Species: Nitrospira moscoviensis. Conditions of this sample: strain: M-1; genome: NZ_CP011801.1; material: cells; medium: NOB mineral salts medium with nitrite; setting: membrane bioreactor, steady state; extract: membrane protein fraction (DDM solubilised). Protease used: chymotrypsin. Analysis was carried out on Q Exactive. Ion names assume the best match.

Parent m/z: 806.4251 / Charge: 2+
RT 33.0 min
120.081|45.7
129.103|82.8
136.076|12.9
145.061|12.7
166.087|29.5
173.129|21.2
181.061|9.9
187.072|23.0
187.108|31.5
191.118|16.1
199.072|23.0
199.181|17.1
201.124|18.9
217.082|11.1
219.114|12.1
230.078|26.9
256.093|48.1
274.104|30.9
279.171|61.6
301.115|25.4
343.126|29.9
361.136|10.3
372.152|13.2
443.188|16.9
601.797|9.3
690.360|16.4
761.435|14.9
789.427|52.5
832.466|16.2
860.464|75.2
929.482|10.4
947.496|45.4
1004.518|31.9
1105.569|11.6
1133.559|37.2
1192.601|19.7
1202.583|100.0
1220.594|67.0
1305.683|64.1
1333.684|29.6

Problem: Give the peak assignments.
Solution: y1 166.09, y2 279.17, b2 219.11, b6 690.36, b7 789.43, b8 860.46, b9 947.50, b10 1004.52, b11 1133.56, b12 1220.59, b13 1333.68, b9-H2O 929.48, b12-H2O 1202.58, b12-H2O(2+) 601.80, a2 191.12, a7 761.44, a8 832.47, a11 1105.57, a12 1192.60, a13 1305.68, int. SG 145.06, int. TV-CO 173.13, int. GE 187.07, int. DT-H2O 199.07, int. TV 201.12, int. DT 217.08, int. SGE-H2O 256.09, int. SGE 274.10, int. SGES 361.14, imm F 120.08

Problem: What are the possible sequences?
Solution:
1. AFVRDTVASGESILF (prob. 0.99)